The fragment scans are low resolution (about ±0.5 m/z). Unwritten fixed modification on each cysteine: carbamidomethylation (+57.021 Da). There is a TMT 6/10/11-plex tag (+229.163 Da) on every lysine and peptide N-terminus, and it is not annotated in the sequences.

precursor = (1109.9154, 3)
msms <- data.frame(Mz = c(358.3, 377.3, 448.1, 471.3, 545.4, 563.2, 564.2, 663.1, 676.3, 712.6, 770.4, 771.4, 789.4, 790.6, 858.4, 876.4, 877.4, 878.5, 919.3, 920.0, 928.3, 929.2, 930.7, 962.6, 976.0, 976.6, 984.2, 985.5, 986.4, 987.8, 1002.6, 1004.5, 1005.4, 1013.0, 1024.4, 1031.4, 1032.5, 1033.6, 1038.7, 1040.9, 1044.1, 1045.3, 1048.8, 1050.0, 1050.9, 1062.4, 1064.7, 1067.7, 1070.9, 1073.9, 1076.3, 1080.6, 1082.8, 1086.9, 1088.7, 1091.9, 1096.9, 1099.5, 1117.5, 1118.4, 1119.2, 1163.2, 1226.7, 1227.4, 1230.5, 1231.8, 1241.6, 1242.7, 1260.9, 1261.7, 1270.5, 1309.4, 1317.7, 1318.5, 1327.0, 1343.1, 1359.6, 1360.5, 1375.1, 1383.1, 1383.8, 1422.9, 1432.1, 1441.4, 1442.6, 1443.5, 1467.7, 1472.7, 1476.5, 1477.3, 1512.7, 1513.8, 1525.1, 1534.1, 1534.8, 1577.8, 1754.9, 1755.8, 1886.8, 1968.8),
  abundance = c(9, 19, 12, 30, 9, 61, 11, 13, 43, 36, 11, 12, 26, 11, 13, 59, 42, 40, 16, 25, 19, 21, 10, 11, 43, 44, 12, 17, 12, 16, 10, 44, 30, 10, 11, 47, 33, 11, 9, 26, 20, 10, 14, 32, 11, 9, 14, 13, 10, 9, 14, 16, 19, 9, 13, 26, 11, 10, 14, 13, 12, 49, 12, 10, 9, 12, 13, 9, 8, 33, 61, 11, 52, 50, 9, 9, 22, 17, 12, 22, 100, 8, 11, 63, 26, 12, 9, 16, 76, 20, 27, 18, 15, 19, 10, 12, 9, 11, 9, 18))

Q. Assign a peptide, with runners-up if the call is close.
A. QLPSDCTPLTVANQTIEILQSLIDADSR [confident, 99%]

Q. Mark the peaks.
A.
- b1, 358.3
- y3, 377.3
- y4, 448.1
- b2, 471.3
- y5, 563.2
- y5 isotope, 564.2
- y6, 676.3
- b5, 770.4
- y7, 789.4
- y7 isotope, 790.6
- y8-H2O, 858.4
- y8, 876.4
- y8 isotope, 877.4
- b16-H2O^2+, 976.0
- y9, 1004.5
- y9 isotope, 1005.4
- b7, 1031.4
- b7 isotope, 1032.5
- y19^2+, 1044.1
- b17^2+, 1050.0
- y10-H2O, 1099.5
- y10, 1117.5
- b20^2+, 1226.7
- y11, 1230.5
- b9, 1241.6
- b9 isotope, 1242.7
- b21^2+, 1270.5
- b22-H2O^2+, 1317.7
- b22^2+, 1327.0
- y12, 1359.6
- y12 isotope, 1360.5
- y13, 1472.7
- b25^2+, 1476.5
- b12, 1512.7
- b12 isotope, 1513.8
- b26^2+, 1534.1
- b14, 1754.9
- b14 isotope, 1755.8
- y17, 1886.8

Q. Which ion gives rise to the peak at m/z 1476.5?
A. What appears at m/z 1476.5 is b25^2+, namely the first 25 residues (QLPSDCTPLTVANQTIEILQSLIDA), charge 2+.